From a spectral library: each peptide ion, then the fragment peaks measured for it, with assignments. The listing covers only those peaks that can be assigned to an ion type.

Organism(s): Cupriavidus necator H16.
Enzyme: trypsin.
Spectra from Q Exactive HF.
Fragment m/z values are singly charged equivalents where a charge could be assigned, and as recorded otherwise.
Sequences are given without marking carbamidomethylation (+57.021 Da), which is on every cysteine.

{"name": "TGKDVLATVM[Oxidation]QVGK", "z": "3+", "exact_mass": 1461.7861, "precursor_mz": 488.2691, "ms2": [[101.072, 500, "imm(Q)"], [129.102, 1000, "y(1)-18"], [130.087, 177, "y(1)-17"], [147.113, 362, "y(1)"], [186.124, 216, "y(2)-18"], [187.108, 228, "y(2)-17"], [204.134, 459, "y(2)"], [287.174, 118, "b(3)"], [501.263, 211, "b(5)"], [514.296, 148, "y(5)-64"], [578.298, 238, "y(5)"], [614.349, 178, "b(6)"], [778.403, 107, "y(7)"]]}
Posterior probability: 99%